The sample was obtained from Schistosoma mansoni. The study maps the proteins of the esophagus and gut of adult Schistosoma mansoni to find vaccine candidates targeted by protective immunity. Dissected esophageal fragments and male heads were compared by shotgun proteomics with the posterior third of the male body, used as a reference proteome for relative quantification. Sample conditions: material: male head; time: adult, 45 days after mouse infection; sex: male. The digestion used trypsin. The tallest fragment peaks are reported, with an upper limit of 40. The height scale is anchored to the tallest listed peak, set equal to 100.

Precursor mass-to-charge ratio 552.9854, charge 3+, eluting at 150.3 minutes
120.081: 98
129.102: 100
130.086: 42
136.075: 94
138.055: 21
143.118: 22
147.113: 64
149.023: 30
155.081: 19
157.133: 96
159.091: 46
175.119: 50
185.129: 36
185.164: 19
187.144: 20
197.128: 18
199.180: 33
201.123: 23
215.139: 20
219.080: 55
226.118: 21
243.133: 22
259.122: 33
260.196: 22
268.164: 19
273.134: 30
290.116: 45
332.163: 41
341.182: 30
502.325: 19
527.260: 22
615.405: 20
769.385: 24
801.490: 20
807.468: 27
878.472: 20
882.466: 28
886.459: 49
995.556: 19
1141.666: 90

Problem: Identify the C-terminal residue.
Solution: K = lysine.

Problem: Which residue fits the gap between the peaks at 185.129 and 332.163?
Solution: Gap: 147.034 | Match: methionine (M) with oxidation | Residue mass: 147.035

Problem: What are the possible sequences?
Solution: LAM(+15.99)AIPDKWIELLK - 0.99

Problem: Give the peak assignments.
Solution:
129.102 y1-H2O
130.086 y1-NH3
147.113 y1
157.133 a2
159.091 imm. W
185.129 b2
187.144 y3++
260.196 y2
268.164 b3-CH4SO
290.116 internal-AM(+15.99)A
332.163 b3
341.182 internal-PDK
502.325 y4
527.260 internal-PDKW
615.405 y5
769.385 internal-PDKWIE
801.490 y6
1141.666 y9